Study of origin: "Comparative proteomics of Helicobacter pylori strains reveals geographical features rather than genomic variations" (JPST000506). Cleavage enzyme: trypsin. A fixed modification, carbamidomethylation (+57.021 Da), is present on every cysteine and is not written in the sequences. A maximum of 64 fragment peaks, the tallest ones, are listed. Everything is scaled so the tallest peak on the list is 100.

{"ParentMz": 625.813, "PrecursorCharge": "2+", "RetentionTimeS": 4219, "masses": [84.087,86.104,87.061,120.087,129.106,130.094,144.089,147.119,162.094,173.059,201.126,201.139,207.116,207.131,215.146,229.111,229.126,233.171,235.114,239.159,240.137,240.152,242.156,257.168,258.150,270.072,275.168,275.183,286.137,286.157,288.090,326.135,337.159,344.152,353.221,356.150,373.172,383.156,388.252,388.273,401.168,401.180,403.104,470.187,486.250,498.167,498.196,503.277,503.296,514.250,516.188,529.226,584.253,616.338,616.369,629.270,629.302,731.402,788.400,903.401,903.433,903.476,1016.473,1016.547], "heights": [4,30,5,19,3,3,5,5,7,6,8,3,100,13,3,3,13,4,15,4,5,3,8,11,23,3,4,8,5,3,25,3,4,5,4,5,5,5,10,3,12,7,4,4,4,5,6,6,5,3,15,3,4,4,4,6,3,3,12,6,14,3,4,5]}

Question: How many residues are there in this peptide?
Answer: Peptide length = 11 residues.

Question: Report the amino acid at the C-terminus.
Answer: Lysine (K).

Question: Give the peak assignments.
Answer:
  275.168 y2
  388.252 y3
  503.277 y4
  616.369 y5
  731.402 y6
  788.400 y7
  903.433 y8
  1016.547 y9
  235.114 b2
  258.150 y2-NH3
  486.250 y4-NH3
  207.116 a2
  286.137 int IDG
  401.168 int IDGD

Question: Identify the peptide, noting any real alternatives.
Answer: SFIDGDLDIQK 99%

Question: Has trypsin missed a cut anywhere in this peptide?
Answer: No site was missed.

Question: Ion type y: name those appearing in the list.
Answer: y2, y3, y4, y5, y6, y7, y8 and y9.

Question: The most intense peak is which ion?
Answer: mz=207.116; ion=a2; description=the first 2 residues (SF), charge 1+, minus CO